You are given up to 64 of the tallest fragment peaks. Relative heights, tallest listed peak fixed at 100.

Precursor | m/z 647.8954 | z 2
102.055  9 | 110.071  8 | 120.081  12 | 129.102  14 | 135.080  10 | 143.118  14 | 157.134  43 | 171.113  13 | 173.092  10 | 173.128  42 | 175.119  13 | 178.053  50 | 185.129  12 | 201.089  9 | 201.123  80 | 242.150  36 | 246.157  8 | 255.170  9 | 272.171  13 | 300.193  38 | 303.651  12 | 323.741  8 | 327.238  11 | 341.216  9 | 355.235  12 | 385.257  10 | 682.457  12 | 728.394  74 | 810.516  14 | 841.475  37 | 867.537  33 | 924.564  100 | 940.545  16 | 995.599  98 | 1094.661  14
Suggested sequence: SLVAGGGAALLLPR (0.99)
Mods: none | Chemical formula: C58H103N17O16 | Precursor error: -0.5 ppm | Share of listed intensity explained: 62% | Bonds covered: 9 of 13 | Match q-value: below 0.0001 | Taxon: Amycolatopsis mediterranei | Neutral mass: 1293.776 Da | Order taken from the database: S1-L2, G7-A8, A9-L11
Peak annotations:
y1: 175.119
y2: 272.171
y3: 385.257
y6: 682.457
y8: 810.516
y9: 867.537
y10: 924.564
y11: 995.599
y12: 1094.661
b2: 201.123
b3: 300.193
a2: 173.128
int. VA-28: 143.118
int. AL-28: 157.134
int. VA: 171.113
int. AL: 185.129
int. LVAG: 341.216

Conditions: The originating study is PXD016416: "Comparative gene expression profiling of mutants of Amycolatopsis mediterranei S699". Organism: Amycolatopsis mediterranei S699. Sample conditions: material: cells. Proteins were subjected to digestion with trypsin. The instrument used was Q Exactive.